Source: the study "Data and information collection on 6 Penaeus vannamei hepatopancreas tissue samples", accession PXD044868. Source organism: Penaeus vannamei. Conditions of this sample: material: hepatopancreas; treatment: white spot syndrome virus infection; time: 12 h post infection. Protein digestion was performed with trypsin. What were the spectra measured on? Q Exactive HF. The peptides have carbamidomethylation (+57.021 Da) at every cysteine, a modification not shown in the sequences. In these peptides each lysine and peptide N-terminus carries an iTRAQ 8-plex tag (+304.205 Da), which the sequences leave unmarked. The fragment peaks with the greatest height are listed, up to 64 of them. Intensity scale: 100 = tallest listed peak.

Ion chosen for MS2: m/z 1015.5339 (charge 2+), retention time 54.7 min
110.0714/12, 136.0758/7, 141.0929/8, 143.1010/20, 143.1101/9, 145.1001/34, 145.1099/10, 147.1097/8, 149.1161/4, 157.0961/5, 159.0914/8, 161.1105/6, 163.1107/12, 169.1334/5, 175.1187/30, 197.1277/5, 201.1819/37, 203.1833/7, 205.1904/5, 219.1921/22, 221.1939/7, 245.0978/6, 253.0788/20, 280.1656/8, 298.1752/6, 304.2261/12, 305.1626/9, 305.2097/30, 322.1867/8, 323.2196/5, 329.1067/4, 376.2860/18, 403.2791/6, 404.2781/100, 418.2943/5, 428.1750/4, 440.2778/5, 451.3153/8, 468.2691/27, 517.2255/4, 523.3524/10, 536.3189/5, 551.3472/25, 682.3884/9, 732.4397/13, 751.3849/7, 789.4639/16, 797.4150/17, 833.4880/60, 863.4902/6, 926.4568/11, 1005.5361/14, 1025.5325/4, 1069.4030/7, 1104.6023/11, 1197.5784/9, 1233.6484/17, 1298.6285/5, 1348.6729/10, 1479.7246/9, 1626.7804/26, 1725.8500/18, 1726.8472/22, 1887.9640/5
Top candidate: VFMDEVGDTPVTIFR (confidence 99%)
Elemental formula: C85[13C]7H144N21[15N]O27S
Calculated monoisotopic mass: 2029.0497 Da
Precursor error: +1.7 ppm
Intensity explained: 54%
Organism: Penaeus vannamei
Observed mass: 2029.053 Da
Order not fixed by the main ion series: G7-D8, P10-V11, T12-I13
Labelled peaks: 404.2781 -> b_1; 833.4880 -> y_7; 305.2097 -> intact tag; 175.1187 -> y_1; 1626.7804 -> y_14; 551.3472 -> b_2; 376.2860 -> a_1; 1233.6484 -> y_11; 797.4150 -> b_4; 1005.5361 -> y_9; 732.4397 -> y_6; 926.4568 -> b_5; 1104.6023 -> y_10; 1348.6729 -> y_12; 523.3524 -> a_2; 682.3884 -> b_3; 1197.5784 -> b_8; 1479.7246 -> y_13; 305.1626 -> y_2-NH3; 280.1656 -> TPV-H2O internal; 322.1867 -> y_2; 298.1752 -> TPV internal; 197.1277 -> PV internal; 536.3189 -> y_4; 169.1334 -> PV-CO internal; 1298.6285 -> b_9; 157.0961 -> VG internal; 1025.5325 -> b_6